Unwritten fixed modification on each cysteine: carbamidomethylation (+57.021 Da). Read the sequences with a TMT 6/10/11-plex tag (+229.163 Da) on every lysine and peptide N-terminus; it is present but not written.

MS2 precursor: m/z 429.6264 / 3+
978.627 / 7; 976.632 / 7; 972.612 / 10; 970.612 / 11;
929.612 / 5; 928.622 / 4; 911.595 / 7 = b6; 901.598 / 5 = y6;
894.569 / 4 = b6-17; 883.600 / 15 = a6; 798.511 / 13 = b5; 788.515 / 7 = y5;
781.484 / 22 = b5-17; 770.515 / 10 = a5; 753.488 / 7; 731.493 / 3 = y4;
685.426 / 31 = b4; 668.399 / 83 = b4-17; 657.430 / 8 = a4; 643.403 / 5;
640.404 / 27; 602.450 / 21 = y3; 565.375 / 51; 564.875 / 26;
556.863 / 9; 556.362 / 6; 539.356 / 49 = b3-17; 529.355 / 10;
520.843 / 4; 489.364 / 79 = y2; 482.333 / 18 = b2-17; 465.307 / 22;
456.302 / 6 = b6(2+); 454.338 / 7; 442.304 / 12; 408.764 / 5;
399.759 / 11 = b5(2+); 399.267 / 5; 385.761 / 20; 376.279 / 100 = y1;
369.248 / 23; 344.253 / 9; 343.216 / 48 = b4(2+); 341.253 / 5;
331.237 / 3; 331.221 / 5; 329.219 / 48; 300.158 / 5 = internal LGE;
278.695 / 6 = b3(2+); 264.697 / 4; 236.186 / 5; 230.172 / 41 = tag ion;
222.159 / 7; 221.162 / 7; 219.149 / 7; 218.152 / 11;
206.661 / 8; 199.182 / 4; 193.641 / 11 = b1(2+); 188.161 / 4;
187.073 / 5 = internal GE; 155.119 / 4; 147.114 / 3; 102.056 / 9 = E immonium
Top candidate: RLGELLK
Estimated confidence: 99%
Next best: none close
Molecular formula: C53[13C]8H109N13[15N]2O14; Calculated monoisotopic mass: 1285.8488 Da; Source protein: Phosphoglycerate kinase (pgk, B8FXW2); Location: 81-87; Protein's organism: Desulfitobacterium hafniense; Measured neutral mass: 1285.857 Da; Residues whose order the peaks leave open: none

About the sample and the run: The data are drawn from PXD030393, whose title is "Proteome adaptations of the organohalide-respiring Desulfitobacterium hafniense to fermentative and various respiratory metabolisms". Taxonomy: Desulfitobacterium hafniense DCB-2. The sample: strain: DCB-2; material: cells; extract: OFF-Gel peptide fraction; fraction: 12. Proteolytic enzyme: trypsin. The peptide ions were fragmented by HCD; the mass spectrometer was Orbitrap Fusion Lumos.